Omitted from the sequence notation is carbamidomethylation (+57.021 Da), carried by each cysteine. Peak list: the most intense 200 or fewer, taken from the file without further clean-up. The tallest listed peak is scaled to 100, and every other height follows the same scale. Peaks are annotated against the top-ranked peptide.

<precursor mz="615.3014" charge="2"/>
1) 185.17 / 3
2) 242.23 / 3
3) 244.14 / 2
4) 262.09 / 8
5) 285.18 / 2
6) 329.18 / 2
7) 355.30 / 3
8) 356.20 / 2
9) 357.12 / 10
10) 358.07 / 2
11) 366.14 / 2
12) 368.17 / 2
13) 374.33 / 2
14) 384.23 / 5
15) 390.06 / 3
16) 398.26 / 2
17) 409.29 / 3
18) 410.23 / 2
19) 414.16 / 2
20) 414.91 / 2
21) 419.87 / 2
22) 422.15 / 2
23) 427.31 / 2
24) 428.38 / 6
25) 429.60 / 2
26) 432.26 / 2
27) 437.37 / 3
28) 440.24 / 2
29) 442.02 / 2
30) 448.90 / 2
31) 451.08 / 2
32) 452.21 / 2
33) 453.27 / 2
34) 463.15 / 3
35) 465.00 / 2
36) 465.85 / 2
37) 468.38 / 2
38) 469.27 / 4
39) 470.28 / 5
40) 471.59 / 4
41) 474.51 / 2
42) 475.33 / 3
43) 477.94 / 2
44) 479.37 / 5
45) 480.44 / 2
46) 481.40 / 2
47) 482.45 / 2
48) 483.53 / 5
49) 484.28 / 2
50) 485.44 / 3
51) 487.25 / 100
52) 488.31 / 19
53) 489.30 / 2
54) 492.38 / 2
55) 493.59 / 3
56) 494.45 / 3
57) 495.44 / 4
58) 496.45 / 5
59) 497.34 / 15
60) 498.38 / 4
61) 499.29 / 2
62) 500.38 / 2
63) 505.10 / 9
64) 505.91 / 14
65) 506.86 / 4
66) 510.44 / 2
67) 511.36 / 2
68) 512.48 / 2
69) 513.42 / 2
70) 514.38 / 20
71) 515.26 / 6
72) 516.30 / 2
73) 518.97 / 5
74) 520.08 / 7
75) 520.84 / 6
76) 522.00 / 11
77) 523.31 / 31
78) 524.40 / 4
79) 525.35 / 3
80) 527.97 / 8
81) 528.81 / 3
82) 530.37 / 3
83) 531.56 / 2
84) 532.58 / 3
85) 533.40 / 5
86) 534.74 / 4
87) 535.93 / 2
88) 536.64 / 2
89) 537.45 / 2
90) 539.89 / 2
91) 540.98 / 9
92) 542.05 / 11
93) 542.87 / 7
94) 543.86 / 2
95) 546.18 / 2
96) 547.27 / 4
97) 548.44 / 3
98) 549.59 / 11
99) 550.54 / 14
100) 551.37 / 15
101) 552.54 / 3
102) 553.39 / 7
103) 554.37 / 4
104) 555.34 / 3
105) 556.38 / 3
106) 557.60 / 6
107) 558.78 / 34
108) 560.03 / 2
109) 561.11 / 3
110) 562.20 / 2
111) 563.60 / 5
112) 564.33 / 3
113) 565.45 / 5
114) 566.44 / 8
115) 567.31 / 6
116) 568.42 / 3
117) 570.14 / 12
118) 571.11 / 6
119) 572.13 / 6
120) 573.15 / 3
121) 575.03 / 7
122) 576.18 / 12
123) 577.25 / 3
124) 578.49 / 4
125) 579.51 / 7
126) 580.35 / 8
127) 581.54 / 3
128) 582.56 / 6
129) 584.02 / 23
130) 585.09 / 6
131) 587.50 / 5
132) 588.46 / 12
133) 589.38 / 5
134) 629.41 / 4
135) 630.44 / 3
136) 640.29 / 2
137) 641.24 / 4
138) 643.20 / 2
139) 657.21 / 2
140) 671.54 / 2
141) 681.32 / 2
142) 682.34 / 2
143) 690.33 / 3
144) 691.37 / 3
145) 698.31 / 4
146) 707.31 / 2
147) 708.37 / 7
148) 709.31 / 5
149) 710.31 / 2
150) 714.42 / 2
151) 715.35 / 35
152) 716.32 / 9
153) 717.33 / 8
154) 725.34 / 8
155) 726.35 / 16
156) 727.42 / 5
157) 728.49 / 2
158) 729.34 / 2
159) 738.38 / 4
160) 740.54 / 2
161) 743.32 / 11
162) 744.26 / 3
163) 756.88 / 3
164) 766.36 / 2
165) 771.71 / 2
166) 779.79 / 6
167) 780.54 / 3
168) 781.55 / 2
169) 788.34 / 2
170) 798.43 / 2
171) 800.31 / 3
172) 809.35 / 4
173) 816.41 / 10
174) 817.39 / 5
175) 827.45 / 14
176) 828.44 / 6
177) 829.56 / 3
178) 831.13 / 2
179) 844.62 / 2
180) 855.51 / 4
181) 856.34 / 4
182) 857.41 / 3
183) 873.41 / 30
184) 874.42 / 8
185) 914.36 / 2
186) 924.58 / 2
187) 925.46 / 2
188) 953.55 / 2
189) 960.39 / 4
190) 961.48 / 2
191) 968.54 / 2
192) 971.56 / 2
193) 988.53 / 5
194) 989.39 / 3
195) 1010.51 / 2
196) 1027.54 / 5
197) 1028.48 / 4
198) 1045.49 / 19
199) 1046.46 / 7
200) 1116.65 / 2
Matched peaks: y_2 at 262.09, y_4 at 487.25, y_6 at 715.35, y_7 at 816.41, y_8 at 873.41, y_10 at 1045.49, y_10++ at 523.31, y_11++ at 558.78, b_2 at 185.17, b_3 at 242.23, b_4 at 357.12, b_8 at 743.32, b_10 at 968.54, y_10-H2O++ at 514.38, b_8-H2O at 725.34, b_8-NH3 at 726.35, a_4 at 329.18, b_4 isotope at 358.07, y_4 isotope at 488.31, y_6 isotope at 716.32, b_8-NH3 isotope at 727.42, b_8 isotope at 744.26, y_7 isotope at 817.39, y_8 isotope at 874.42, y_10 isotope at 1046.46
Interpretation: LAGDGTNNPQSR [firm]
Share of listed intensity explained: 36% | Bond coverage: 8 of 11 | From protein: DUF1410 domain-containing protein (mhp446, Q600K9) | Peptide ends: one end was not made by the enzyme

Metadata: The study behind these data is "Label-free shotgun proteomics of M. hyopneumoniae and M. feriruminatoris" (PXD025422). Organisms in this study: Mesomycoplasma hyopneumoniae 232 and Mycoplasma feriruminatoris. Sample details: strain: 232; material: cells; medium: Hayflick medium without glucose with 0.5% sodium pyruvate; time: 48 h growth. The enzyme used for digestion was trypsin. MS instrument: LTQ Orbitrap Velos | fragmentation: CID. The fragment scans are low resolution (about ±0.5 m/z).